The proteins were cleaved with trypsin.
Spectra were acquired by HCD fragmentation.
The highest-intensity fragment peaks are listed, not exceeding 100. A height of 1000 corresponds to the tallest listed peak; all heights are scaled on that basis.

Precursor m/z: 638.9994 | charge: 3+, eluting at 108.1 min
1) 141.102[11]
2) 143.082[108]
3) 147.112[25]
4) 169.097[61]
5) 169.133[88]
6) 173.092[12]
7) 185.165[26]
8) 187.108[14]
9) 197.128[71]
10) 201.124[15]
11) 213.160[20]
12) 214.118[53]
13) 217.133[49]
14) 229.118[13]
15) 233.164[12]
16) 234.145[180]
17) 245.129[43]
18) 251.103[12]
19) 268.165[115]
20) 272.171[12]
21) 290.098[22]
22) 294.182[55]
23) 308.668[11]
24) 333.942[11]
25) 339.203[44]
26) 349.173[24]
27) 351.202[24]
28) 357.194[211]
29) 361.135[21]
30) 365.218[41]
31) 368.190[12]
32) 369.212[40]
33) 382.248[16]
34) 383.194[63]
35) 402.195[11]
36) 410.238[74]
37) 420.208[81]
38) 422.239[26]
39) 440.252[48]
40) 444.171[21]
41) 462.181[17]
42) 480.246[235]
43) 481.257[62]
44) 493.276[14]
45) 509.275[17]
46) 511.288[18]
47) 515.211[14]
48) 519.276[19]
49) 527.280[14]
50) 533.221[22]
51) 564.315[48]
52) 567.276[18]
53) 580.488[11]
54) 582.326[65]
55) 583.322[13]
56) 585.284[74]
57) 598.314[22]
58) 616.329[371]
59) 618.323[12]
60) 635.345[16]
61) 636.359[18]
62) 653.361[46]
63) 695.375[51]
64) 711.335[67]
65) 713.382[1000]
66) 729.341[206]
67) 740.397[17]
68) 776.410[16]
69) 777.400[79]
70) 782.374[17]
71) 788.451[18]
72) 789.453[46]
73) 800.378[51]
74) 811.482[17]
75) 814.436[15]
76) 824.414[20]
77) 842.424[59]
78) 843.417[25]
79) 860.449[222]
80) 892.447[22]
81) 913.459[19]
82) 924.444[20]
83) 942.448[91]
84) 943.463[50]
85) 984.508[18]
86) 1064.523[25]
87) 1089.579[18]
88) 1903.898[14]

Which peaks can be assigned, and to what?
147.112: y1, 234.145: y2, 349.173: y3, 420.208: y4, 519.276: y5, 616.329: y6, 308.668: y6^2, 713.382: y7, 357.194: y7^2, 860.449: y8, 143.082: b2, 214.118: b3, 410.238: b5, 582.326: b7, 653.361: b8, 740.397: b9, 942.448: b11, 402.195: y4-18, 598.314: y6-18, 695.375: y7-18, 843.417: y8-17, 842.424: y17-18^2, 564.315: b7-18, 635.345: b8-18, 924.444: b11-18, 141.102: internal AP-28, 169.097: internal AP, 169.133: internal PV-28, 173.092: internal AT, 197.128: internal PV, 201.124: internal DI-28, 217.133: internal FP-28, 229.118: internal DI, 245.129: internal FP, 268.165: internal APV, 290.098: internal SSD, 294.182: internal PPV, 339.203: internal AAPV, 361.135: internal ASSD, 365.218: internal PPVA, 369.212: internal PVAT, 383.194: internal PVAD, 440.252: internal PVATA, 480.246: internal PPVAD, 527.280: internal PVATAS, 567.276: internal PPVADS

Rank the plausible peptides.
AAAPVATASSDIFPPVADSK - 95%

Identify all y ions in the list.
y1, y2, y3, y4, y5, y6, y7 and y8.

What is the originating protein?
Dihydrolipoamide acetyltransferase component of pyruvate dehydrogenase complex (B9G79_14600, A0A1Z3NB79, Bdellovibrio bacteriovorus), residues 225 to 244.

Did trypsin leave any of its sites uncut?
Missed sites: 0.

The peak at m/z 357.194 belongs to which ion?
The ion observed at m/z 357.194 is y7^2. It represents the last 7 residues (PPVADSK), charge 2+.